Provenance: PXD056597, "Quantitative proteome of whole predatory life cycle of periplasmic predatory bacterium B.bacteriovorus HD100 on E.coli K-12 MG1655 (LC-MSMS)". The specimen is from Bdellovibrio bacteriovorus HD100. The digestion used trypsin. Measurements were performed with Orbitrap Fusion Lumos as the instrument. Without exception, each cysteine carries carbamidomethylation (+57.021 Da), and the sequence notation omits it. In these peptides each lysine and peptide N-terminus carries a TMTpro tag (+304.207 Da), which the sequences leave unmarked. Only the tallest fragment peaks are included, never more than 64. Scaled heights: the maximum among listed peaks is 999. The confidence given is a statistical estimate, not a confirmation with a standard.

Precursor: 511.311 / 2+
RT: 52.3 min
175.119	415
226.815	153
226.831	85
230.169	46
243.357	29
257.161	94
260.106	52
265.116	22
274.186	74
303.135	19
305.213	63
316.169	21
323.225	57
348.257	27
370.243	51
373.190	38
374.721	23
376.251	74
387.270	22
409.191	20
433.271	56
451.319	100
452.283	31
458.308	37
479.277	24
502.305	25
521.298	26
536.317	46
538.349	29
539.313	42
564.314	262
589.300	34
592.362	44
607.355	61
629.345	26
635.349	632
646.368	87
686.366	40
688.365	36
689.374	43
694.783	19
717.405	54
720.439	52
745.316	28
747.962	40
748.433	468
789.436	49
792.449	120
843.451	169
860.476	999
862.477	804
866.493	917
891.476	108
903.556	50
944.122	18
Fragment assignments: 635.349 = b4, 748.433 = b5, 175.119 = y1, 564.314 = b3, 257.161 = y2-NH3, 646.368 = y6, 274.186 = y2, 376.251 = b1, 305.213 = cleaved tag, 607.355 = a4, 433.271 = b2, 260.106 = int GMA, 720.439 = a5, 370.243 = y3-NH3, 536.317 = a3, 373.190 = int GMAL, 458.308 = y4, 348.257 = a1, 629.345 = y6-NH3, 502.305 = parent-H2O(2+), 387.270 = y3, 316.169 = int MAL
Suggested sequence: AGMALVR, probability 99%
Formula: C38[13C]7H81N11[15N]2O11S | Intensity explained: 39% | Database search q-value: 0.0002 | Precursor neutral mass: 1020.607 Da